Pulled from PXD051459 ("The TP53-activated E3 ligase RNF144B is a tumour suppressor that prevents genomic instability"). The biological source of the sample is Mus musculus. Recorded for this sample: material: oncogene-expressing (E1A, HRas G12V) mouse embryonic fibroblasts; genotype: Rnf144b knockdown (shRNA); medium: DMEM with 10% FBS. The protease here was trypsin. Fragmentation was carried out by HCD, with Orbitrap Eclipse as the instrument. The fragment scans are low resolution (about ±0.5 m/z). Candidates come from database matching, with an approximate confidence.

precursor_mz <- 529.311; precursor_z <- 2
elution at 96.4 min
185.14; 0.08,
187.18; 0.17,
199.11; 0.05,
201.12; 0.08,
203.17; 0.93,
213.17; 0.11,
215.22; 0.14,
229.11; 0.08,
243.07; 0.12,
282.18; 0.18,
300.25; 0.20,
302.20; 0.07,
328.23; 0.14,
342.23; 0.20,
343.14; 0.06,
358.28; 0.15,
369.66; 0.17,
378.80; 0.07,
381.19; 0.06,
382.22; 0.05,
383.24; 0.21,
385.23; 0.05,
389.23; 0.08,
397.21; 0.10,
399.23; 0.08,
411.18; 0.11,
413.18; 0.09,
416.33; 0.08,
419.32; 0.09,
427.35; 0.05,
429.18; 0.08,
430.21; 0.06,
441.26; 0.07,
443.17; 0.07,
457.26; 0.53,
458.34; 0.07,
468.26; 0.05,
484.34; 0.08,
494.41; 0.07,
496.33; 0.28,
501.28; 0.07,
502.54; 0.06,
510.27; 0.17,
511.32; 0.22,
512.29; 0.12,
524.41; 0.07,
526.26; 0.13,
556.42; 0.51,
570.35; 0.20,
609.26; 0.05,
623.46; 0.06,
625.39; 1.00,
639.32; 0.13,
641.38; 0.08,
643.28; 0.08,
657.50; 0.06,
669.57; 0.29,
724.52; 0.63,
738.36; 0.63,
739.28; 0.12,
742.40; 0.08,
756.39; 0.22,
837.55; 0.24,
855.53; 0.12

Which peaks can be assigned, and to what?
- y2 +LA, 203.17
- y3 +V, 302.20
- y4 +S, 389.23
- y5 +L, 502.54
- b2 +VD, 215.22
- b3 +I, 328.23
- b4 +E, 457.26
- b5 +V, 556.42
- b6 +L, 669.57
- b7 +S, 756.39
- b8 +V, 855.53
- y2-H2O, 185.14
- y5-H2O, 484.34
- b7-H2O, 738.36
- b8-H2O, 837.55
- a2, 187.18
- a3, 300.25
- a4, 429.18
- b4 iso1, 458.34
- b7-H2O iso1, 739.28

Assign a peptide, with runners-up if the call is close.
VDIEVLSVLA
How sure: 0.99

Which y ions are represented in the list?
y2, y3, y4 and y5.

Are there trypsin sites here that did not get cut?
There are none.

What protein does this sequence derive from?
Adenylosuccinate lyase (Adsl, P54822), residues 247 to 256.